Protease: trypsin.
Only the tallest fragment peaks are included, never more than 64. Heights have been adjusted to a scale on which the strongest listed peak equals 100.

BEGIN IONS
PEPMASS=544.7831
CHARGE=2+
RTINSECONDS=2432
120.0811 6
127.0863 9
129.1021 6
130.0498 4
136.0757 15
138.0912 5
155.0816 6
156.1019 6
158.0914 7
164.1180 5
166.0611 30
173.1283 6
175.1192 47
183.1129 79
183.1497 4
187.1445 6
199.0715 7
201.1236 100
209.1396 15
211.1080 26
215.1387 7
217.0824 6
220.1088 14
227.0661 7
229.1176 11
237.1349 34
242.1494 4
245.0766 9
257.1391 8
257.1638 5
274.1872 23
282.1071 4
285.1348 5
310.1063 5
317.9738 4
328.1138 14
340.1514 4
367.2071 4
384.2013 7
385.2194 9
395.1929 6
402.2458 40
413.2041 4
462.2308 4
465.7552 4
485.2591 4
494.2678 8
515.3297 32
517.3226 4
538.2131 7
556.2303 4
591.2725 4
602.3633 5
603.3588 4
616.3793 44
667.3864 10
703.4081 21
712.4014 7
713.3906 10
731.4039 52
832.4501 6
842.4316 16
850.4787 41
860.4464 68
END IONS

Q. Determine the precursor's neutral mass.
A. 1087.552 Da, obtained as 2 × (m/z − 1.00728).

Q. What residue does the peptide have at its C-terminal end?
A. Arginine [R].

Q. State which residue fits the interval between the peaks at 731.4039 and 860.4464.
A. The residue matching the gap of 129.0425 is glutamate (E), residue mass 129.0426.

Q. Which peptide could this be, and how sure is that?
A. EVEDTLQVR
Probability: 99%

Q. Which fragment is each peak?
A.
  175.1192 y1 +R
  274.1872 y2 +V
  402.2458 y3 +Q
  515.3297 y4 +L
  616.3793 y5 +T
  731.4039 y6 +D
  860.4464 y7 +E
  229.1176 b2 +EV
  158.0914 y1-NH3
  257.1638 y2-NH3
  385.2194 y3-NH3
  713.3906 y6-H2O
  842.4316 y7-H2O
  211.1080 b2-H2O
  340.1514 b3-H2O
  556.2303 b5-H2O
  201.1236 a2
  187.1445 internal-TL-CO
  199.0715 internal-DT-H2O
  215.1387 internal-TL
  217.0824 internal-DT
  227.0661 internal-ED-H2O
  242.1494 internal-LQ
  245.0766 internal-ED

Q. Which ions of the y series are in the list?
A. y1, y2, y3, y4, y5, y6 and y7.

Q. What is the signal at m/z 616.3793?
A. Peak m/z 616.3793 -> y5: the last 5 residues (TLQVR), charge 1+.

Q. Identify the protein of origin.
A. Dynein (PTSG_09935, F2UNK1, Salpingoeca rosetta), residues 1105 to 1113.